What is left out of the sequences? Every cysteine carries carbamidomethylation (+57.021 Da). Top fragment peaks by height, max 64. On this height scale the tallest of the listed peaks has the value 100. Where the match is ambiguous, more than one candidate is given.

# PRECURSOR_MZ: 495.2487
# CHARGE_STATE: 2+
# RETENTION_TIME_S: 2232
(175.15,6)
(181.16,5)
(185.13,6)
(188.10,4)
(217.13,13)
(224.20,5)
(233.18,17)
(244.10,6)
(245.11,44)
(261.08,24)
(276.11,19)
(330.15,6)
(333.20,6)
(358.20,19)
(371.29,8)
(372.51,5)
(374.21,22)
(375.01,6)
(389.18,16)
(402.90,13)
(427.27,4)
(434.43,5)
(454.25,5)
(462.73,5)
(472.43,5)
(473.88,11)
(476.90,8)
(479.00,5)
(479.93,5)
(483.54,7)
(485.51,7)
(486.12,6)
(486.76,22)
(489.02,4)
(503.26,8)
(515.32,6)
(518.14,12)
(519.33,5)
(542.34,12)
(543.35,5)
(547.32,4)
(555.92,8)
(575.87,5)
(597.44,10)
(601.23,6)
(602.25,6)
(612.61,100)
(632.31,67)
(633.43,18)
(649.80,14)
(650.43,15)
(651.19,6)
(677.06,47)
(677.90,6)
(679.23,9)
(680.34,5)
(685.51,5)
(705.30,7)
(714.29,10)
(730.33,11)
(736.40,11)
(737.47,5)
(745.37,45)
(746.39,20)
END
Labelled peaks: 175.15 [y1 +R], 276.11 [y2 +T], 389.18 [y3 +L], 518.14 [y4 +E], 632.31 [y5 +N], 745.37 [y6 +I], 245.11 [b2 +DE], 358.20 [b3 +I], 601.23 [b5 +NE], 714.29 [b6 +L], 371.29 [y3-H2O], 454.25 [b4-H2O], 217.13 [a2], 330.15 [a3], 519.33 [y4 13C], 633.43 [y5 13C], 746.39 [y6 13C]
Proposed peptide: DEINELTR
Conf.: 0.99
Close rivals: n/a
Calculated mass: 988.4825 Da | Mass error: +0.3 ppm | Matched intensity: 38% | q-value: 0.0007 | Source protein: Keratin, type II cuticular Hb4 (Krt84, Q99M73)

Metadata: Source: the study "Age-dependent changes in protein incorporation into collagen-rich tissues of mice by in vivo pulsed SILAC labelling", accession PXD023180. Derived from Mus musculus. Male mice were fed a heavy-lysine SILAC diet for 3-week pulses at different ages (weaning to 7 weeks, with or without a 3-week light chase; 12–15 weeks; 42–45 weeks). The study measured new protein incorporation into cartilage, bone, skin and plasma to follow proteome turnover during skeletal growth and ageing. Protease for the digest: trypsin. Fragment ions were generated by CID. Expect fragment mass errors of up to 0.5 m/z.